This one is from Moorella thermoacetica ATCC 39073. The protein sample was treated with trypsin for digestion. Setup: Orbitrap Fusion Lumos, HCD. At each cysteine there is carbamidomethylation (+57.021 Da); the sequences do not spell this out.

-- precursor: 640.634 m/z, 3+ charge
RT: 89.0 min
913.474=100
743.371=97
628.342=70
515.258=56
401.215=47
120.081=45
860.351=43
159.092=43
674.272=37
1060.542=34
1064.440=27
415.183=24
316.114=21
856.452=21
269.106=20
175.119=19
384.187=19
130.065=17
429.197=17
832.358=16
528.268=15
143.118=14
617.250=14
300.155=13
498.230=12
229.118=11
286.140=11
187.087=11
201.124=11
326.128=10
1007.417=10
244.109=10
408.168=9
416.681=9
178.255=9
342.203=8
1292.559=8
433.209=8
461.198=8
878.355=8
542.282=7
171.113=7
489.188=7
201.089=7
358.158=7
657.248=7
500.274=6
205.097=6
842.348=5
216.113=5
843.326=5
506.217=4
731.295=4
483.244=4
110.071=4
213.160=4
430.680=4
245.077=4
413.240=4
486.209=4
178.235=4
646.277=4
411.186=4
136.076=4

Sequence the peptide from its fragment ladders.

Neutral mass 1918.880 Da (precursor m/z 640.634, 3+).

y series, C-terminal residue first, counted from water plus a proton (19.018):
y1 175.119: +156.101 = R
y3 401.215: +226.096 = maybe E + P; order not shown
y4 515.258: +114.043 = N
y5 628.342: +113.084 = L/I
y6 743.371: +115.029 = D
y7 856.452: +113.081 = L/I
y8 913.474: +57.022 = G
y9 1060.542: +147.068 = F
Step from the last y ion to MH+: 859.35 = residues not identified by this step

b series, read from the N-terminus, beginning at a proton (1.007):
b2 269.106: +268.099 = maybe H + M; order not shown
b3 326.128: +57.022 = G
b4 489.188: +163.060 = Y
b5 617.250: +128.062 = Q
b6 674.272: +57.022 = G
b7 860.351: +186.079 = W
b8 1007.417: +147.066 = F
b9 1064.440: +57.023 = G
b11 1292.559: +228.119 = maybe D + L/I, or E + V; order not shown

Result: [gap 268.099]GYQGWFGLDLN[gap 226.096]R, incomplete where a mass is shown. Each L may be isoleucine.

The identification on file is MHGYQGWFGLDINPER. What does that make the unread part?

268.099 = MH (calculated 268.099)
226.096 = PE (calculated 226.095)
The peptide's calculated mass is 1918.878 Da.

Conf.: 99%
Peak identities: 913.474 -> y8 | 743.371 -> y6 | 628.342 -> y5 | 515.258 -> y4 | 401.215 -> y3 | 120.081 -> imm(F) | 860.351 -> b7 | 159.092 -> imm(W) | 674.272 -> b6 | 1060.542 -> y9 | 1064.440 -> b9 | 856.452 -> y7 | 269.106 -> b2 | 175.119 -> y1 | 384.187 -> y3-NH3 | 832.358 -> a7 | 143.118 -> int(GL-CO) | 617.250 -> b5 | 498.230 -> y4-NH3 | 229.118 -> int(LD) | 286.140 -> int(GLD) | 201.124 -> int(LD-CO) | 326.128 -> b3 | 1007.417 -> b8 | 244.109 -> int(GW) | 342.203 -> int(LDI) | 1292.559 -> b11 | 433.209 -> int(FGLD) | 461.198 -> a4 | 171.113 -> int(GL) | 489.188 -> b4 | 657.248 -> b6-NH3 | 205.097 -> int(FG) | 842.348 -> b7-H2O | 216.113 -> int(GW-CO) | 843.326 -> b7-NH3 | 110.071 -> imm(H) | 430.680 -> b7^2+ | 486.209 -> int(HGYQ) | 646.277 -> a6 | 136.076 -> imm(Y)